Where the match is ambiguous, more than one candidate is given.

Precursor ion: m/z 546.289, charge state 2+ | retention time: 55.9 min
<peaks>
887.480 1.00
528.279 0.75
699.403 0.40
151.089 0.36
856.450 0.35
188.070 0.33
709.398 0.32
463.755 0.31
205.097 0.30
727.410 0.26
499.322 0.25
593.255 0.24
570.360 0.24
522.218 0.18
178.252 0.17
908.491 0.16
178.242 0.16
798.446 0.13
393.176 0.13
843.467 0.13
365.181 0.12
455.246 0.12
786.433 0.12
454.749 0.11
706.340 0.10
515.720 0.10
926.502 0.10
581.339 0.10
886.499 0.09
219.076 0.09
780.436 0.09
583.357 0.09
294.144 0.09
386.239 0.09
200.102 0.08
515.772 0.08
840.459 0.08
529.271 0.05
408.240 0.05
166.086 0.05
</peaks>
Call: KSGLLAESTW
Confidence: 99%
Elemental formula: C49H78N12O16
Calculated mass: 1090.5659 Da
Intensity explained: 38%
Cleavages seen: 6 of 9
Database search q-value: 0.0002
Observed mass: 1090.563 Da
Order taken from the database: K1-L4
Ion assignments: 205.097 -> y1 | 386.239 -> b4 | 393.176 -> y3 | 499.322 -> b5 | 522.218 -> y4 | 570.360 -> b6 | 593.255 -> y5 | 699.403 -> b7 | 706.340 -> y6 | 786.433 -> b8 | 887.480 -> b9
Likely also present: ESLRIQAQF (2+, m/z 546.30): 166.086 -> y1 | 294.144 -> y2 | 365.181 -> y3 | 727.410 -> b6 | 798.446 -> b7 | 926.502 -> b8

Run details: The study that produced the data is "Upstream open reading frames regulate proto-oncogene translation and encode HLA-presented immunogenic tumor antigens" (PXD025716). Biological source: Homo sapiens. Digestion enzyme: none used. The fragmentation method was CID.